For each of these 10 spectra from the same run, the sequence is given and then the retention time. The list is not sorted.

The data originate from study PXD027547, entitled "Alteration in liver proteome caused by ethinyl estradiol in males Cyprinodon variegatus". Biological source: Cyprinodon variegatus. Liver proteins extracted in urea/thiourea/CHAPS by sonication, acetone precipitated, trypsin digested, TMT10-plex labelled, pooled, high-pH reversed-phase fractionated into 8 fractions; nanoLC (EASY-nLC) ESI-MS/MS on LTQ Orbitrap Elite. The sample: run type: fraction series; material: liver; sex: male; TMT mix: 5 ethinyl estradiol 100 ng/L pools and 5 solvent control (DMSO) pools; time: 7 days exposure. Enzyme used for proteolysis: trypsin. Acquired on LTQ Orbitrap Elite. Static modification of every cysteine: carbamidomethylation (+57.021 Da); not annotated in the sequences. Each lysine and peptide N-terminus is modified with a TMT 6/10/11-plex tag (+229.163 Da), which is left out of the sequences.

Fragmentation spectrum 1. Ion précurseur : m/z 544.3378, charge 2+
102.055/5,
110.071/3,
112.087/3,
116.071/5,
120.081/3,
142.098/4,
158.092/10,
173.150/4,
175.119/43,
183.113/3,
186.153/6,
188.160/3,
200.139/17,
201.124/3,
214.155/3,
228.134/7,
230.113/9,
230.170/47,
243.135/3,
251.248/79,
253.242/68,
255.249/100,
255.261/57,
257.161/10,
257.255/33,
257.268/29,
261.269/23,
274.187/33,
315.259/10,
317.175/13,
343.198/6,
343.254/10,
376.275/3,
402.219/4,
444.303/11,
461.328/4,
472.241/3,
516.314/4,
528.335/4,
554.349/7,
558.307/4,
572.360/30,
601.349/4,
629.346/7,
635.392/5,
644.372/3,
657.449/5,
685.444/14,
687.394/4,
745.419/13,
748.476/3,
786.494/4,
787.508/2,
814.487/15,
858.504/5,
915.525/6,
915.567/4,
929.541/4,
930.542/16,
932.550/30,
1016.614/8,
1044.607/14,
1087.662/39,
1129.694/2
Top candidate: LTQLEVR (confident)
Peak annotations: 175.119 y1, 274.187 y2, 516.314 y4, 644.372 y5, 745.419 y6, 343.254 b1, 444.303 b2, 572.360 b3, 685.444 b4, 814.487 b5, 158.092 y1-NH3, 257.161 y2-NH3, 554.349 b3-H2O, 315.259 a1, 657.449 a4, 786.494 a5, 1087.662 parent, 343.198 int TQL, 472.241 int TQLE, 102.055 E immonium, 112.087 R-NH3 immonium, 230.170 tag ion
Recorded at 91.0 min

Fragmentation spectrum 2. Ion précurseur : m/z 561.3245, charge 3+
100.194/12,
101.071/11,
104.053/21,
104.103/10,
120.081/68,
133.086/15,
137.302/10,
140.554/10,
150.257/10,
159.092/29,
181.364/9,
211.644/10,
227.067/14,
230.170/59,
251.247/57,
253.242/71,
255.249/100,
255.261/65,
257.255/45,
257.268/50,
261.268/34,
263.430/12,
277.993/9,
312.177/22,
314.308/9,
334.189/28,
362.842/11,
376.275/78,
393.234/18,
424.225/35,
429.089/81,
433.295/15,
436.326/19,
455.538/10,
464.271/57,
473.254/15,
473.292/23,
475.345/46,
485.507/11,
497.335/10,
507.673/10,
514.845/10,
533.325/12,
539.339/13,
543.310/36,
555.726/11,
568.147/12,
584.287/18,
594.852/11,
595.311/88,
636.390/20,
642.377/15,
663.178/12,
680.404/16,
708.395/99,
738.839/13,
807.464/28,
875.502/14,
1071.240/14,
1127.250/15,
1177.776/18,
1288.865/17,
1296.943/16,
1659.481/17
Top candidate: YAMLVEDGVVK (confident)
Peak annotations: 376.275 y1, 475.345 y2, 875.502 y6, 393.234 b1, 464.271 b2, 595.311 b3, 708.395 b4, 807.464 b5, 680.404 a4, 104.053 M immonium, 230.170 tag ion
Recorded at 130.3 min

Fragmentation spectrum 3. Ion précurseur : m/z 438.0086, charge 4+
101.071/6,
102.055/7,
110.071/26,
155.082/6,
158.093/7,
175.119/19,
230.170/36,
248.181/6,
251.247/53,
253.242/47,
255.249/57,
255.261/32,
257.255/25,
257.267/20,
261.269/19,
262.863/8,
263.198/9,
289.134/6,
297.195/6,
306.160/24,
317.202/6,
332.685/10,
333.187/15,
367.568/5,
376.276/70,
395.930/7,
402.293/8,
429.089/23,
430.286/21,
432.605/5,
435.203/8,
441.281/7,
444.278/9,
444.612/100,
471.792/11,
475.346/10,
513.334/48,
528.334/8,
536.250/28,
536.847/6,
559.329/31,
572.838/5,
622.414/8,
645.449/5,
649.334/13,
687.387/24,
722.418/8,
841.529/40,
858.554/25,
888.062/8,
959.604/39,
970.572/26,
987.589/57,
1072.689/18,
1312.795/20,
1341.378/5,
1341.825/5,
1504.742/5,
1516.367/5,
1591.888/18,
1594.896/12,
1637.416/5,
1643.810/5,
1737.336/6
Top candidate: KRDEILTEMR (confident)
Peak annotations: 175.119 y1, 306.160 y2, 435.203 y3, 536.250 y4, 649.334 y5, 858.554 b3, 987.589 b4, 367.568 b5+++, 158.093 y1-NH3, 289.134 y2-NH3, 841.529 b3-NH3, 970.572 b4-NH3, 959.604 a4, 102.055 E immonium, 230.170 tag ion
Recorded at 68.9 min

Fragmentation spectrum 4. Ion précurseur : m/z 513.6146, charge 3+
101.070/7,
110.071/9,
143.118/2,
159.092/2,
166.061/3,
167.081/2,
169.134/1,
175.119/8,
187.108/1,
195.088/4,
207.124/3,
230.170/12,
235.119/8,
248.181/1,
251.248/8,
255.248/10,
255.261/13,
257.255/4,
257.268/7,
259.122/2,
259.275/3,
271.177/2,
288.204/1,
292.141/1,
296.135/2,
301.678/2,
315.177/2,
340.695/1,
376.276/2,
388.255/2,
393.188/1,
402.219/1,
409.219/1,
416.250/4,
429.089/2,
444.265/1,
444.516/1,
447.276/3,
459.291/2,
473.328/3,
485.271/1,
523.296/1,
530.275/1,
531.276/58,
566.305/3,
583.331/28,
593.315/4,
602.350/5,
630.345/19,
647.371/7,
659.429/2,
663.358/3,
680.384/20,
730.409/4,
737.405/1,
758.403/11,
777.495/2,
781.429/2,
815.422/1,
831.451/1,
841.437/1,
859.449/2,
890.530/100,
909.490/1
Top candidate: WDVQTPHGTIR (confident)
Peak annotations: 175.119 y1, 288.204 y2, 583.331 y5, 680.384 y6, 340.695 y6++, 781.429 y7, 909.490 y8, 416.250 b1, 531.276 b2, 630.345 b3, 758.403 b4, 859.449 b5, 271.177 y2-NH3, 566.305 y5-NH3, 663.358 y6-NH3, 841.437 b5-H2O, 388.255 a1, 602.350 a3, 730.409 a4, 831.451 a5, 195.088 int HG, 207.124 int PH-CO, 235.119 int PH, 292.141 int PHG, 296.135 int HGT, 393.188 int TPHG, 409.219 int HGTI, 101.070 Q immonium, 110.071 H immonium, 159.092 W immonium, 230.170 tag ion
Recorded at 81.0 min

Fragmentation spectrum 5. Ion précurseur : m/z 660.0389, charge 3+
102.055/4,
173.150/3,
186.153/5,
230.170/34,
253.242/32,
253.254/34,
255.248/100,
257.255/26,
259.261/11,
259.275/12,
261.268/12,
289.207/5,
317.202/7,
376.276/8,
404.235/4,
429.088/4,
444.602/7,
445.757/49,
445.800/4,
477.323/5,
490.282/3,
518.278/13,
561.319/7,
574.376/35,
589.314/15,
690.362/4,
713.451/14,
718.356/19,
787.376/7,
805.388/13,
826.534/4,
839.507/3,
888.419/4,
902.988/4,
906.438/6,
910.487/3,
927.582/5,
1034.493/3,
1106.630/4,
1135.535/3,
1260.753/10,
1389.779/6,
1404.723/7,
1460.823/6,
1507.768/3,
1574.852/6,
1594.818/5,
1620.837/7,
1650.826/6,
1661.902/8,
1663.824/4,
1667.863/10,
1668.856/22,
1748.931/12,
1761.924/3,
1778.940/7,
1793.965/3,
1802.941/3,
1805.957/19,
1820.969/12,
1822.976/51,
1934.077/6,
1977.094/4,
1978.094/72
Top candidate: SSNAESTQTIRPTK (confident)
Peak annotations: 376.276 y1, 477.323 y2, 574.376 y3, 1260.753 y9, 1389.779 y10, 1460.823 y11, 1661.902 y13, 317.202 b1, 404.235 b2, 518.278 b3, 589.314 b4, 718.356 b5, 805.388 b6, 906.438 b7, 1034.493 b8, 1135.535 b9, 1404.723 b11, 713.451 y4-NH3, 826.534 y5-NH3, 927.582 y6-NH3, 787.376 b6-H2O, 888.419 b7-H2O, 289.207 a1, 490.282 a3, 561.319 a4, 690.362 a5, 1978.094 parent, 102.055 E immonium, 230.170 tag ion
Recorded at 52.4 min

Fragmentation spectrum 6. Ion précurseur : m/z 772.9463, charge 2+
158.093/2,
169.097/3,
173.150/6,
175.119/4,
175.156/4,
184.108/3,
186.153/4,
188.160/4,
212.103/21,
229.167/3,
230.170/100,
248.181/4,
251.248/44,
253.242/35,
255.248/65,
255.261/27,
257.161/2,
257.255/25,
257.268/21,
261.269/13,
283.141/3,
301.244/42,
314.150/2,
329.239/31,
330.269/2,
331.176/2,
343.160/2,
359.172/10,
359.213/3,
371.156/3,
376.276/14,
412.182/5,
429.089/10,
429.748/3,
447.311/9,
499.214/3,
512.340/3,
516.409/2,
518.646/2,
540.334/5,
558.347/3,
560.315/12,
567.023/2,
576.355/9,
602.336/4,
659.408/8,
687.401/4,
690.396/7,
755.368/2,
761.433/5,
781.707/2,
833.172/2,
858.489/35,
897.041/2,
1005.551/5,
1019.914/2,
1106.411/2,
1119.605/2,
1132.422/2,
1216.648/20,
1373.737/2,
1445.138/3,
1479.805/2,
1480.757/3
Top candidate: VPNFPANEAK (confident)
Peak annotations: 376.276 y1, 447.311 y2, 576.355 y3, 690.396 y4, 761.433 y5, 858.489 y6, 429.748 y6++, 1005.551 y7, 1119.605 y8, 1216.648 y9, 329.239 b1, 540.334 b3, 687.401 b4, 558.347 y3-H2O, 301.244 a1, 512.340 a3, 659.408 a4, 283.141 int PAN, 359.172 int PNF, 412.182 int PANE, 230.170 tag ion
Recorded at 98.5 min

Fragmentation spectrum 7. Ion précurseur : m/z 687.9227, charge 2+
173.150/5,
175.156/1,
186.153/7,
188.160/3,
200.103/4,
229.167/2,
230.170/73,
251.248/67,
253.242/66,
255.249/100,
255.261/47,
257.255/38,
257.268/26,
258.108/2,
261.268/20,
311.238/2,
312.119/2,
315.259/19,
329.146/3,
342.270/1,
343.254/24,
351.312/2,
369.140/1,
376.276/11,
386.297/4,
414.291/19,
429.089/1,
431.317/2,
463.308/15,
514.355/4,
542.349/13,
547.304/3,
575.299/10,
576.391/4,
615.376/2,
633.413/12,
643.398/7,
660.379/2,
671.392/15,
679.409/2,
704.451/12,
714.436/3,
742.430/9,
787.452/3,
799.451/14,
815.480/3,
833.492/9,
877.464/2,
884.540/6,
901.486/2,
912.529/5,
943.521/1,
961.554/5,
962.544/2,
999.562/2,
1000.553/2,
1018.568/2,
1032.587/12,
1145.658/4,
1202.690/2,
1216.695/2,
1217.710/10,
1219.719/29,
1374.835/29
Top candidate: LAQEAGLSK (confident)
Peak annotations: 376.276 y1, 463.308 y2, 576.391 y3, 633.413 y4, 704.451 y5, 833.492 y6, 961.554 y7, 1032.587 y8, 343.254 b1, 414.291 b2, 542.349 b3, 671.392 b4, 742.430 b5, 799.451 b6, 912.529 b7, 999.562 b8, 815.480 y6-H2O, 315.259 a1, 386.297 a2, 514.355 a3, 643.398 a4, 714.436 a5, 884.540 a7, 679.409 parent-NH3++, 1374.835 parent, 258.108 int EAG, 329.146 int AQE, 230.170 tag ion
Recorded at 90.6 min

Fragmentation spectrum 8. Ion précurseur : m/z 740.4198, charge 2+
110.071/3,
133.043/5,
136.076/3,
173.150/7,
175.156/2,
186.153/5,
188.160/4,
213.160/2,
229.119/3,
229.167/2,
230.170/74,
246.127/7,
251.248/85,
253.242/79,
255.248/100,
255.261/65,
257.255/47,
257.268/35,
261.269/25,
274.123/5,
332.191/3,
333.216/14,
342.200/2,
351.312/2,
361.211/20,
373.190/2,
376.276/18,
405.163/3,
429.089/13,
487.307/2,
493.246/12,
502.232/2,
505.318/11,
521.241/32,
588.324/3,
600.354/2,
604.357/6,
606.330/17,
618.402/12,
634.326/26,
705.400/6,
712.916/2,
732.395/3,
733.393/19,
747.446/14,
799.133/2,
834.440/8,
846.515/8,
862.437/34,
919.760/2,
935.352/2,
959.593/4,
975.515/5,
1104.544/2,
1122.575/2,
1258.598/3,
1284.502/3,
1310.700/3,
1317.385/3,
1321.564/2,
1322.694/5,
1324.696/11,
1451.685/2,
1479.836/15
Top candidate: MCLVEIEK (confident)
Peak annotations: 376.276 y1, 505.318 y2, 618.402 y3, 747.446 y4, 846.515 y5, 959.593 y6, 361.211 b1, 521.241 b2, 634.326 b3, 733.393 b4, 862.437 b5, 975.515 b6, 487.307 y2-H2O, 333.216 a1, 493.246 a2, 606.330 a3, 705.400 a4, 834.440 a5, 1479.836 parent, 342.200 int LVE, 373.190 int CLV, 502.232 int CLVE, 133.043 C(cam) immonium, 230.170 tag ion
Recorded at 122.1 min

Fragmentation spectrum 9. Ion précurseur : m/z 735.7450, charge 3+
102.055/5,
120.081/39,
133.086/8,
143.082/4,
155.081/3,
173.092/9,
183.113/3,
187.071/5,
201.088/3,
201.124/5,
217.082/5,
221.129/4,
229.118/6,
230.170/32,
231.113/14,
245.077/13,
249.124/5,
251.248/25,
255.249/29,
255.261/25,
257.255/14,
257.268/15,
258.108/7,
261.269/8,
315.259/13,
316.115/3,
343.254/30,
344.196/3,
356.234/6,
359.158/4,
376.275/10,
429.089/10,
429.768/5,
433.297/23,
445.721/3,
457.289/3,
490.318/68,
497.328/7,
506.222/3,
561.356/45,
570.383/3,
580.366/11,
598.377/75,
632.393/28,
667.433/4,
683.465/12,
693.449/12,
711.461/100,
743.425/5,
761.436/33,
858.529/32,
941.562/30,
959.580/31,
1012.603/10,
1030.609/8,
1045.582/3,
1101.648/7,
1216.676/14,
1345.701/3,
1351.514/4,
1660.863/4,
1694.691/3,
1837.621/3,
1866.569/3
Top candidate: LPGTIFTAADEVEAAGGK (confident)
Peak annotations: 376.275 y1, 433.297 y2, 490.318 y3, 561.356 y4, 632.393 y5, 761.436 y6, 343.254 b1, 497.328 b3, 598.377 b4, 711.461 b5, 858.529 b6, 959.580 b7, 1030.609 b8, 1101.648 b9, 1216.676 b10, 743.425 y6-H2O, 580.366 b4-H2O, 693.449 b5-H2O, 941.562 b7-H2O, 1012.603 b8-H2O, 315.259 a1, 570.383 a4, 683.465 a5, 143.082 int AA, 155.081 int PG, 173.092 int TA, 187.071 int AD, 201.088 int EA, 201.124 int EV-CO, 217.082 int DE-CO, 221.129 int FT-CO, 229.118 int EV, 231.113 int FT-H2O, 245.077 int DE, 249.124 int FT, 258.108 int AAD, 316.115 int ADE, 359.158 int TAAD, 102.055 E immonium, 120.081 F immonium, 230.170 tag ion
Recorded at 160.2 min

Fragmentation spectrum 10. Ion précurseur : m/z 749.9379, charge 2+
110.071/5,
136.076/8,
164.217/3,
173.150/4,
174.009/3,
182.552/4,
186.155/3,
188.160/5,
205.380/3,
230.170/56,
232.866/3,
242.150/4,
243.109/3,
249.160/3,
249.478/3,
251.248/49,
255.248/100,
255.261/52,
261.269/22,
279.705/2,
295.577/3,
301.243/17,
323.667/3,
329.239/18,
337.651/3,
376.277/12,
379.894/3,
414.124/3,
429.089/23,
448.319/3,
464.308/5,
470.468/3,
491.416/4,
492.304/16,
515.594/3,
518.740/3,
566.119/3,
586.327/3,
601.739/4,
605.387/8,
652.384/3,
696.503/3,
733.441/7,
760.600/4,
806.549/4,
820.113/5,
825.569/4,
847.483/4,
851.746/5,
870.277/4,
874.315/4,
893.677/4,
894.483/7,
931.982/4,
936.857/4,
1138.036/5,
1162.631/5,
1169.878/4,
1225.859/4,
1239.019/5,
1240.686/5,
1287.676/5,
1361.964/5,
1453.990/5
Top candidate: VYLQNEFK (confident)
Peak annotations: 376.277 y1, 652.384 y3, 894.483 y5, 329.239 b1, 492.304 b2, 605.387 b3, 733.441 b4, 847.483 b5, 301.243 a1, 464.308 a2, 136.076 Y immonium, 230.170 tag ion
Recorded at 112.1 min